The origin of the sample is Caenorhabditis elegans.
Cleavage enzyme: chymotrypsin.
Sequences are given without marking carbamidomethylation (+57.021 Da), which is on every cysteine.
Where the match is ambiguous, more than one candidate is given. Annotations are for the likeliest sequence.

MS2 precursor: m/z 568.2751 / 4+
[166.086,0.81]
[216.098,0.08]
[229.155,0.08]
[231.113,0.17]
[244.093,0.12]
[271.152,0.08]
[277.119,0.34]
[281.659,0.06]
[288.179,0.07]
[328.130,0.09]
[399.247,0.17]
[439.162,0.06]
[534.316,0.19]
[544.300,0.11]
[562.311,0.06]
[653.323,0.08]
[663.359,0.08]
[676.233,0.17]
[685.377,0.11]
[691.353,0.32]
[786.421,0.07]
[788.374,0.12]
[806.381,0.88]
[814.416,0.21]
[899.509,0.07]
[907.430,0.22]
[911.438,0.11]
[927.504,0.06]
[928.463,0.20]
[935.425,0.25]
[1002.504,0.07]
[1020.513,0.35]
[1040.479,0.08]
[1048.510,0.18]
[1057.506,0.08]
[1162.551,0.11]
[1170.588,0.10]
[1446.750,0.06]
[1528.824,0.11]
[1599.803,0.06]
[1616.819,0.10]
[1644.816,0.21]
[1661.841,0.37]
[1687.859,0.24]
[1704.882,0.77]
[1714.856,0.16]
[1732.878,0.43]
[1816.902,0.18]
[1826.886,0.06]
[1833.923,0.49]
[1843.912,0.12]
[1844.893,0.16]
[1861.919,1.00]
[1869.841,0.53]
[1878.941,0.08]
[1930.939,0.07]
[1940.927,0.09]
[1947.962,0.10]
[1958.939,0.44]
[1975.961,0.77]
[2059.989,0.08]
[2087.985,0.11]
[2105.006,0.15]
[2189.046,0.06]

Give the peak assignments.
1861.919 (b15) | 806.381 (b6) | 166.086 (y1) | 1975.961 (b16) | 1704.882 (a14) | 1833.923 (a15) | 1958.939 (b16-NH3) | 1732.878 (b14) | 1661.841 (b13) | 1020.513 (a8) | 277.119 (y2-H2O) | 691.353 (b5) | 935.425 (b7) | 907.430 (a7) | 1644.816 (b13-NH3) | 534.316 (a4) | 1048.510 (b8) | 399.247 (b3) | 1844.893 (b15-NH3) | 1714.856 (b14-H2O) | 2105.006 (b17) | 1843.912 (b15-H2O) | 788.374 (b6-H2O) | 244.093 (EN internal) | 2087.985 (b17-NH3) | 544.300 (b4-H2O) | 1162.551 (b9) | 1947.962 (a16) | 216.098 (TN internal) | 271.152 (b2) | 663.359 (a5) | 562.311 (b4) | 1446.750 (b11) | 281.659 (b4^2)

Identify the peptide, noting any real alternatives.
RNKYEDEINKRTNAENEF
Confidence: 99%
Alternatives: none close

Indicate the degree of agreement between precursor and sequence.
The deviation from the calculated m/z of 568.2754 is -0.5 ppm.

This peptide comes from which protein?
Keratin, type II cytoskeletal 1 (KRT1, P04264, Homo sapiens), residues 267 to 284.

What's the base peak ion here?
At m/z 1861.919 the ion is b15, which denotes the first 15 residues (RNKYEDEINKRTNAE), charge 1+.

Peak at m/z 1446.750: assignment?
At m/z 1446.750 the ion is b11, which denotes the first 11 residues (RNKYEDEINKR), charge 1+.